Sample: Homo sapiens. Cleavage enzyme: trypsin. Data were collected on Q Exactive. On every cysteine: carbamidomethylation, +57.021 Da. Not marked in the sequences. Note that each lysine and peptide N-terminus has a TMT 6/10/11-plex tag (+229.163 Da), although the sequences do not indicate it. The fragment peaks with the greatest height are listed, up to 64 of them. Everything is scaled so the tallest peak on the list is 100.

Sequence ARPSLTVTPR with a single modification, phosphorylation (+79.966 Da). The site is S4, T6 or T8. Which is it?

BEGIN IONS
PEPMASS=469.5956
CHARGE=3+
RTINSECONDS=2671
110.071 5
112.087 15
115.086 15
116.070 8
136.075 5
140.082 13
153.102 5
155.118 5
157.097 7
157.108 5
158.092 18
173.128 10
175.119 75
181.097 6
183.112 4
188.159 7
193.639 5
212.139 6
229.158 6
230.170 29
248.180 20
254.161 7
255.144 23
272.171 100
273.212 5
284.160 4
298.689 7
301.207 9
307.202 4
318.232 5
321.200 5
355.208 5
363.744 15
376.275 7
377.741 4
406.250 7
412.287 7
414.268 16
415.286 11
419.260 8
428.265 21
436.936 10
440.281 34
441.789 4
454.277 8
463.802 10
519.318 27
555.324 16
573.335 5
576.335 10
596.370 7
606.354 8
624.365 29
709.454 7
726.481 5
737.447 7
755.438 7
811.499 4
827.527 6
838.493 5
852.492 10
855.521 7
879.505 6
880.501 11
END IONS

ARPSLTVT[+79.9663]PR, modified at T8. The signal assigned to b6(2+) at 428.265 and b6 at 855.521 is compatible with T8 and not with T6. Modification at T8 explains b4(2+) at 321.200, b6(2+) at 428.265 and b6 at 855.521; modification at S4 does not.

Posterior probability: 0.99
Ions assigned: immonium R-NH3 = 112.087, y1-H2O = 157.108, y1-NH3 = 158.092, y1 = 175.119, b2(2+) = 229.158, whole tag = 230.170, y2-H2O = 254.161, y2-NH3 = 255.144, y2 = 272.171, a1 = 273.212, b1 = 301.207, b4(2+) = 321.200, y3-H3PO4 = 355.208, b5(2+) = 377.741, b6-H2O(2+) = 419.260, b6(2+) = 428.265, prec-H3PO4(3+) = 436.936, b2-NH3 = 440.281, y4-H3PO4 = 454.277, b8-H3PO4(2+) = 519.318, y5-H3PO4 = 555.324, b4-NH3 = 624.365, b5-NH3 = 737.447, y7-H3PO4 = 755.438, a6 = 827.527, b6-NH3 = 838.493, y8-H3PO4 = 852.492, b6 = 855.521